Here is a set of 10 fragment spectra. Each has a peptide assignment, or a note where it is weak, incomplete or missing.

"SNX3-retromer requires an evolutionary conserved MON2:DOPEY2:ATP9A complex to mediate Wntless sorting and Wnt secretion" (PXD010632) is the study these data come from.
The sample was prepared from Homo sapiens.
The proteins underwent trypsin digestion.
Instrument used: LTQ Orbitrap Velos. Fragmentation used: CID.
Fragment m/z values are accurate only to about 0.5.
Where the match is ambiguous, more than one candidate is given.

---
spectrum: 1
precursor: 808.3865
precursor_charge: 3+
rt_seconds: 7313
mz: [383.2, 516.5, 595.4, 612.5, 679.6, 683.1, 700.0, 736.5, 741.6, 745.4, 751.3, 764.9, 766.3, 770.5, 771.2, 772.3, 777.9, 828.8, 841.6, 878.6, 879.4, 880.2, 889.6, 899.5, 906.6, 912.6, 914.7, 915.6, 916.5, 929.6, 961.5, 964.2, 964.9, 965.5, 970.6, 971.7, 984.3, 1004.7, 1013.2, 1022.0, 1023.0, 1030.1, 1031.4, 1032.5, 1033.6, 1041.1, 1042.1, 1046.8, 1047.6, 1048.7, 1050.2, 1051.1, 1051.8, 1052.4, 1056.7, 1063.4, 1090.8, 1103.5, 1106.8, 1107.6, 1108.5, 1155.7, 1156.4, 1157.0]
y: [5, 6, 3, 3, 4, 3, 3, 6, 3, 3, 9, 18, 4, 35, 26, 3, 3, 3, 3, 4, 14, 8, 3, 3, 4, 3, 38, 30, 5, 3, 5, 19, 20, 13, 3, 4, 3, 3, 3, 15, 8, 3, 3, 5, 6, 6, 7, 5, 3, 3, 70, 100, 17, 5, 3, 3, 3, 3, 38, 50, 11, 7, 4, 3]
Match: LPIGDVATQYFADR(+10)DMFC(cam)AGR(+10), confident
Explained intensity: 38%
Peak annotations: 595.4 b6, 751.3 y6, 764.9 y12(2+), 770.5 b14-18(2+), 879.4 y14(2+), 914.7 y15(2+), 964.9 y16(2+), 1022.0 y17(2+), 1032.5 y8, 1050.2 y18(2+), 1106.8 y19(2+), 1155.7 y20(2+)

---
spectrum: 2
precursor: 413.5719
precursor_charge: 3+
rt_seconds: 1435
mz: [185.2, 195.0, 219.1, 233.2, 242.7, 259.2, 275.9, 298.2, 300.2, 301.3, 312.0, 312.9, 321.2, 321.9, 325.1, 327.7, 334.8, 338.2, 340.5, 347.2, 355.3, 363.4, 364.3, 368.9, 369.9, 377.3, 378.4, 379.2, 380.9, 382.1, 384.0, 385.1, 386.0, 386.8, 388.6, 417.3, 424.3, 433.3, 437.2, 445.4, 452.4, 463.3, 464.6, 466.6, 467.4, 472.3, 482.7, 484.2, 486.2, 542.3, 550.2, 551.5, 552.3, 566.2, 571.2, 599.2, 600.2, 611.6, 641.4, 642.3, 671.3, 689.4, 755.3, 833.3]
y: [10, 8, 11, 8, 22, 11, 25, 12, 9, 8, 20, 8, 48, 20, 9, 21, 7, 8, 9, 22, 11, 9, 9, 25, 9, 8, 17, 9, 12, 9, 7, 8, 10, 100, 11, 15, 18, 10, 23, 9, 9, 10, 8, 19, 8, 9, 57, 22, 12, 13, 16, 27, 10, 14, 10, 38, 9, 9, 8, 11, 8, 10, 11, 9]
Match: K(+8)GLVGPELHDR(+10), confident
Explained intensity: 12%
Peak annotations: 185.2 y1, 300.2 y2, 340.5 y5(2+), 417.3 y7(2+), 437.2 y3, 463.3 b5, 550.2 y4, 671.3 b7-18, 689.4 b7, 833.3 y7

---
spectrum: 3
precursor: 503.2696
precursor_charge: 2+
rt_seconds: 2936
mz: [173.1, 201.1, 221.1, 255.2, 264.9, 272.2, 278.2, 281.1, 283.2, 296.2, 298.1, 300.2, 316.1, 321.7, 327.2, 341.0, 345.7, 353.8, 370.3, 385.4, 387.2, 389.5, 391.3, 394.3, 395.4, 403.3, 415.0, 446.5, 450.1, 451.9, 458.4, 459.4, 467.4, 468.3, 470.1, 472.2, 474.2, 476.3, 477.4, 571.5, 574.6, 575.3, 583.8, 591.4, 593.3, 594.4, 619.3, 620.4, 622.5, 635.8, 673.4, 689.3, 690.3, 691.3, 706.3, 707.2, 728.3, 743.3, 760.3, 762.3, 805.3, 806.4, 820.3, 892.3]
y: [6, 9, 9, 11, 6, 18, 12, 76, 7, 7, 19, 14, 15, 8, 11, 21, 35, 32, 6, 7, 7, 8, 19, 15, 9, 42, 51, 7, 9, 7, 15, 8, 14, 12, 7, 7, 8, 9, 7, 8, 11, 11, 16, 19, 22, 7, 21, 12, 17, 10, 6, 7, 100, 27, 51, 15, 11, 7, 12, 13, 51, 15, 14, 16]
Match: LSDPSDLPR(+6), confident
Explained intensity: 39%
Peak annotations: 173.1 a2, 201.1 b2, 278.2 y2, 298.1 b3-18, 316.1 b3, 345.7 y6(2+), 391.3 y3, 403.3 y7(2+), 472.2 a5, 575.3 y5-18, 593.3 y5, 594.4 y5 iso1, 673.4 y6-17, 690.3 y6, 691.3 y6 iso1, 728.3 b7, 805.3 y7, 806.4 y7 iso1, 892.3 y8

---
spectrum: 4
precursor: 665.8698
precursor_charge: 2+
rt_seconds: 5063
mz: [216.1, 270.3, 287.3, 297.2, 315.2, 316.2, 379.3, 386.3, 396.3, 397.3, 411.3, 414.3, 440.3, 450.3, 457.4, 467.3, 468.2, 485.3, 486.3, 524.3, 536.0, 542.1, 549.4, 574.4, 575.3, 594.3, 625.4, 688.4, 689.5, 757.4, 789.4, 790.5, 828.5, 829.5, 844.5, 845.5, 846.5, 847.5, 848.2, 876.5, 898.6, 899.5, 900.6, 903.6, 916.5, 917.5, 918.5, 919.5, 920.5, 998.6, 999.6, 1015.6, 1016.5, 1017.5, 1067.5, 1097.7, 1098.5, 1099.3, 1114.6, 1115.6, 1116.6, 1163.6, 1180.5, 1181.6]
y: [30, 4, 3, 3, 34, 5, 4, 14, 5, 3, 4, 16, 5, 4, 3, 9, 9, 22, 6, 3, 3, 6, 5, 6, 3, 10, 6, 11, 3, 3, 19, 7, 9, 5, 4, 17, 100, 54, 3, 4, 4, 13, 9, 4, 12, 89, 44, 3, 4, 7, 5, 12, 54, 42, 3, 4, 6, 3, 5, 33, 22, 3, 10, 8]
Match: SQVVAGTNYFIK(+4), confident
Explained intensity: 84%
Peak annotations: 216.1 b2, 287.3 a3, 297.2 b3-18, 315.2 b3, 386.3 a4 or y6-18(2+), 396.3 b4-18, 411.3 y3, 414.3 b4, 457.4 a5, 467.3 b5-18, 485.3 b5, 486.3 b5 iso1, 524.3 b6-18, 542.1 b6, 574.4 y4, 575.3 y4 iso1, 625.4 b7-18, 688.4 y5, 689.5 y5 iso1, 757.4 b8, 789.4 y6, 790.5 y6 iso1, 828.5 y7-18, 846.5 y7, 847.5 y7 iso1, 899.5 y8-18, 900.6 y8-18 iso1, 917.5 y8, 918.5 y8 iso1, 920.5 b9, 998.6 y9-18, 1016.5 y9, 1017.5 y9 iso1, 1067.5 b10, 1097.7 y10-18, 1098.5 y10-17, 1115.6 y10, 1116.6 y10 iso1, 1163.6 b11-17, 1180.5 b11, 1181.6 b11 iso1

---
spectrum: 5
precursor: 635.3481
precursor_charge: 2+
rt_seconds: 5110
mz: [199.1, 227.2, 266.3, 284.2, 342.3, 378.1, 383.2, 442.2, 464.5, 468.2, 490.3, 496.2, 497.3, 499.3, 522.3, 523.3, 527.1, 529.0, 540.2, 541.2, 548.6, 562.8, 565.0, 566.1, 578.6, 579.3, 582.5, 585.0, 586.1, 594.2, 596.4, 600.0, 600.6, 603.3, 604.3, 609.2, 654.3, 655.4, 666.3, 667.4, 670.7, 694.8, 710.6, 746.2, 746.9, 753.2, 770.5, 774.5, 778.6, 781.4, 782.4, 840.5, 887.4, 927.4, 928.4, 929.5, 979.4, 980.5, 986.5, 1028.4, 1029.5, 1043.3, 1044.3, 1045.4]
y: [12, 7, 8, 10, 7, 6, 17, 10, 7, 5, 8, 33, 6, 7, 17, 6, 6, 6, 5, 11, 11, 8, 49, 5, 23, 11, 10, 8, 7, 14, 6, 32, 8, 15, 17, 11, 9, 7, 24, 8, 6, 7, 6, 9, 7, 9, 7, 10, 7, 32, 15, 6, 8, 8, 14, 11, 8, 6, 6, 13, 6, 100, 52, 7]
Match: LLDM(ox)DGIIVEK(+8), confident
Explained intensity: 48%
Peak annotations: 199.1 a2, 227.2 b2, 284.2 y2, 342.3 b3, 383.2 y3, 496.2 y4, 497.3 y4 iso1, 522.3 y9(2+), 604.3 b5, 609.2 y5, 666.3 y6, 667.4 y6 iso1, 774.5 b7, 781.4 y7, 782.4 y7 iso1, 887.4 b8, 928.4 y8, 986.5 b9, 1043.3 y9, 1044.3 y9 iso1

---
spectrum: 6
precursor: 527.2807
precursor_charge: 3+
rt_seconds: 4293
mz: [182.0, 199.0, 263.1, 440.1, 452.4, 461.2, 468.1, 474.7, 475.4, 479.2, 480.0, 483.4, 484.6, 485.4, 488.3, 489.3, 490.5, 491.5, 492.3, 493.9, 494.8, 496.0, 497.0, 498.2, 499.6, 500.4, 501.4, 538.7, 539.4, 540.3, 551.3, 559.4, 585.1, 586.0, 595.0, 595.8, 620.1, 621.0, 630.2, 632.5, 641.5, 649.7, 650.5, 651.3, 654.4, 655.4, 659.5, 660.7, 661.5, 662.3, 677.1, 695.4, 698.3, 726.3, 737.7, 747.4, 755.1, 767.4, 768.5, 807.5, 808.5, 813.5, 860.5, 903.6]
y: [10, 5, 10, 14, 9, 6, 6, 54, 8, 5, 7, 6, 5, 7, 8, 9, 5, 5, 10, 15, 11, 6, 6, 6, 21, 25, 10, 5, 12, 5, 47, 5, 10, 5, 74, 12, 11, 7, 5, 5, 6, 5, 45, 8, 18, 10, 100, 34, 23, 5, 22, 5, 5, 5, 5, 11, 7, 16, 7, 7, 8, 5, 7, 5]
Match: DM(ox)ESPTK(+8)LDVTLAK(+8), confident
Explained intensity: 47%
Peak annotations: 263.1 b2, 440.1 y12(3+) or y4, 452.4 y8(2+), 479.2 b4, 489.3 y13(3+), 493.9 y9-18(2+), 539.4 y5, 540.3 y5 iso1, 551.3 y10(2+), 595.0 y11(2+), 650.5 y12-18(2+), 654.4 y6, 655.4 y6 iso1, 659.5 y12(2+), 767.4 y7, 768.5 y7 iso1, 903.6 y8

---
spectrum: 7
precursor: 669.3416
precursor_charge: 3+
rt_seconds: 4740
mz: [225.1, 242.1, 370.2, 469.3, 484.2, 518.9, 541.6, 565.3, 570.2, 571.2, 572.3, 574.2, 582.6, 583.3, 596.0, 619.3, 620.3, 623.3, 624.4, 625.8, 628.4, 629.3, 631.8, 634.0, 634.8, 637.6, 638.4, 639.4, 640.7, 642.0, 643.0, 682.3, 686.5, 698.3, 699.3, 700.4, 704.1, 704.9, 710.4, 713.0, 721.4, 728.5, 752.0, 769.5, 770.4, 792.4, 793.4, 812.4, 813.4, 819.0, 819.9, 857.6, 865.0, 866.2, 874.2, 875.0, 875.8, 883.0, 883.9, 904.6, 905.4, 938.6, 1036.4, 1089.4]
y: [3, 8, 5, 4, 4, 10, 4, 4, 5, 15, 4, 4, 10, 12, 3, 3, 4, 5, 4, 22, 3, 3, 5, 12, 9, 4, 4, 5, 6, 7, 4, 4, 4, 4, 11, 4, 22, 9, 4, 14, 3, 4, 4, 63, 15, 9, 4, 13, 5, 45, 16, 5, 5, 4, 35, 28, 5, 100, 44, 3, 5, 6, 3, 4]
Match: LQQVLQMESHIQSTSDR(+6), confident
Explained intensity: 48%
Peak annotations: 225.1 b2-17, 242.1 b2, 370.2 b3, 469.3 b4, 484.2 y4, 518.9 y9(2+), 565.3 b5-17, 571.2 y5, 572.3 y5 iso1, 583.3 y10(2+), 682.3 y6-17, 699.3 y6, 700.4 y6 iso1, 710.4 b6, 713.0 y12(2+), 769.5 y13(2+), 812.4 y7, 813.4 y7 iso1, 819.0 y14(2+), 883.0 y15(2+), 1036.4 y9

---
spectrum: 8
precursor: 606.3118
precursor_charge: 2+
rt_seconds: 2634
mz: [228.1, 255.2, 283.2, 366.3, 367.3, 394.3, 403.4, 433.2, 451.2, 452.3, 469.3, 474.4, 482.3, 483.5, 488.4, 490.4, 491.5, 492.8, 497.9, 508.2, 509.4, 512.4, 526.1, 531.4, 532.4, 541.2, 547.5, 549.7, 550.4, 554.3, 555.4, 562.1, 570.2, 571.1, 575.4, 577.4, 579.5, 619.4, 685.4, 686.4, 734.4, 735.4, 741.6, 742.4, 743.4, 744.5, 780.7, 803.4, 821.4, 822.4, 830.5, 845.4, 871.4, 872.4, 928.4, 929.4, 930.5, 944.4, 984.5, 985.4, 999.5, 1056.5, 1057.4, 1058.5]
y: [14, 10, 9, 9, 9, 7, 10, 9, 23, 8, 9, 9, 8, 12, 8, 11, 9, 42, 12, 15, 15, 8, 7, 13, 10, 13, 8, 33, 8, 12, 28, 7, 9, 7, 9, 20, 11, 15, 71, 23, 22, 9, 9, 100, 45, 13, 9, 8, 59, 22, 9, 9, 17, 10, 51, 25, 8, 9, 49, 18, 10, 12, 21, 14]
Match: LNYSDHDVIK(+8), confident
Explained intensity: 31%
Peak annotations: 228.1 b2, 482.3 y4, 492.8 y8(2+), 549.7 y9(2+), 619.4 y5, 734.4 y6, 735.4 y6 iso1, 803.4 y7-18, 821.4 y7, 822.4 y7 iso1, 845.4 b7, 944.4 b8, 984.5 y8, 985.4 y8 iso1, 1057.4 b9, 1058.5 b9 iso1

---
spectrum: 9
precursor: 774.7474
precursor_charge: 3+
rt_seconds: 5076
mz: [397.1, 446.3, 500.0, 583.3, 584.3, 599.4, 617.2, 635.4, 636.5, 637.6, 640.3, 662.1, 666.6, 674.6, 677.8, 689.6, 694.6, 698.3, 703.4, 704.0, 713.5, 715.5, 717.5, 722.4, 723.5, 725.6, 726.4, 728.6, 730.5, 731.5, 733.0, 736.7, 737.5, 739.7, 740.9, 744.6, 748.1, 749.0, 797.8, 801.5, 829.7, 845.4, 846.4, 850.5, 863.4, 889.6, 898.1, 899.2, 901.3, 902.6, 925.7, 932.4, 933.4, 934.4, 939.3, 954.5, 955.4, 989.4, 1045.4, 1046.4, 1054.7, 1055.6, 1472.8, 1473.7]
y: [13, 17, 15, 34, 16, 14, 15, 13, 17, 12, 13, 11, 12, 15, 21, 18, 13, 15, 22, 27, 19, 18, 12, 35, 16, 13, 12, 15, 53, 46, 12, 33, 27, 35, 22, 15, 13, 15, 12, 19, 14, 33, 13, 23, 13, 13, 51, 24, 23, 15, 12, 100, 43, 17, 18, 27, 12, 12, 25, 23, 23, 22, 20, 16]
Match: DVSLLH(cam)KPTTQISDFHVATR, likely; alternatively DVSLLHK(cam)PTTQISDFHVATR, unlikely
Peak annotations under the best match: 446.3 y4, 583.3 y5, 584.3 y5 iso1, 722.4 b6, 723.5 b6 iso1, 730.5 y6, 736.7 y13(2+) or y19(3+), 739.7 b13(2+), 845.4 y7, 846.4 y7 iso1, 850.5 b7, 898.1 y15(2+), 932.4 y8, 933.4 y8 iso1, 939.3 b16(2+), 954.5 y16(2+), 1054.7 y18(2+), 1472.8 y13, 1473.7 y13 iso1

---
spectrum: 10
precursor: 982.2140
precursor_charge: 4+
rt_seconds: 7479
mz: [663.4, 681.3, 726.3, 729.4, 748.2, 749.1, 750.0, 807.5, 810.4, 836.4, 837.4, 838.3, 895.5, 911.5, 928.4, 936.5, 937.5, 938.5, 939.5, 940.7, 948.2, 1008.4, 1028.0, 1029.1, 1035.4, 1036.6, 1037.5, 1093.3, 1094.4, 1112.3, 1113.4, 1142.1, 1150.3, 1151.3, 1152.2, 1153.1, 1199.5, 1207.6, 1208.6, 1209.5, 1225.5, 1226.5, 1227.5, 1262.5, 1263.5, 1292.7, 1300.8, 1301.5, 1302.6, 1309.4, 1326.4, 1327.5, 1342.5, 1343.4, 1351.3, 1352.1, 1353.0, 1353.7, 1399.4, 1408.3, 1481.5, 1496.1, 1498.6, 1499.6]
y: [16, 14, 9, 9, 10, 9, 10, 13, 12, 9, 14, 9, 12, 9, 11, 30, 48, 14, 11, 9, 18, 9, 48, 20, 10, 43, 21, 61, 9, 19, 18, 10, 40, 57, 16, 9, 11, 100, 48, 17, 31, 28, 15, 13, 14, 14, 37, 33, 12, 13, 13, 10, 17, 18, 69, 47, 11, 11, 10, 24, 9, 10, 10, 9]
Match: AQAHAENNEFITWNDIQAC(cam)VDHVNLVVQEEHER(+10), confident
Explained intensity: 44%
Peak annotations: 681.3 y11(2+), 750.0 y12(2+), 807.5 y13(2+), 836.4 b8, 837.4 y6, 838.3 y6 iso1, 936.5 y7, 1035.4 y8, 1036.6 y17(2+), 1093.3 y18(2+), 1112.3 b10, 1150.3 y19(2+) or y28(3+), 1207.6 y20(2+), 1225.5 b11, 1226.5 b11 iso1, 1262.5 y10, 1300.8 y21(2+), 1326.4 b12, 1327.5 b12 iso1, 1351.3 y22(2+), 1498.6 y12, 1499.6 y12 iso1